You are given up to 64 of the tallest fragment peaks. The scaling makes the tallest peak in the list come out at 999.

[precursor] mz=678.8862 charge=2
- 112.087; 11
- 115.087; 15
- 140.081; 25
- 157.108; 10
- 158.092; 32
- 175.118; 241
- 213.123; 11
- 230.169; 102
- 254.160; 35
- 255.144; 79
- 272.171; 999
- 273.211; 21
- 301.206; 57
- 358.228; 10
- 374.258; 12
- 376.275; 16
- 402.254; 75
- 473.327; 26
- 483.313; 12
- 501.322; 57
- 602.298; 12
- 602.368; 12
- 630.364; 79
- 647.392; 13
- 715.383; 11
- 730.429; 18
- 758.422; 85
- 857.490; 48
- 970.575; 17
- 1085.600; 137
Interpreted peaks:
175.118: y1
272.171: y2
301.206: b1
402.254: b2
501.322: b3
630.364: b4
758.422: b5
857.490: b6
970.575: b7
1085.600: b8
157.108: y1-H2O
158.092: y1-NH3
254.160: y2-H2O
255.144: y2-NH3
483.313: b3-H2O
273.211: a1
374.258: a2
473.327: a3
602.368: a4
730.429: a5
112.087: imm(R-NH3)
230.169: intact tag
Plausible peptides:
1) (tmt)-ATVEQVLDPR: confident, 99%
Mods: a TMT 6/10/11-plex tag on the N-terminus | Formula: C56[13C]4H102N15[15N]O19 | Monoisotopic mass: 1355.7612 Da | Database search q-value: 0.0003 | Protein's organism: Mus musculus

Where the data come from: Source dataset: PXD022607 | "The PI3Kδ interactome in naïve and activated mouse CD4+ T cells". The sample comes from Mus musculus. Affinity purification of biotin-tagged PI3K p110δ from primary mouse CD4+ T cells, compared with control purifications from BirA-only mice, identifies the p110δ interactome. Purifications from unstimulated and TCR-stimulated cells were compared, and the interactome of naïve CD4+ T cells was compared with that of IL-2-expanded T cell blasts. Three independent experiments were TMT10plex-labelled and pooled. The peptides result from digestion with trypsin. Instrument: Q Exactive Plus, HCD.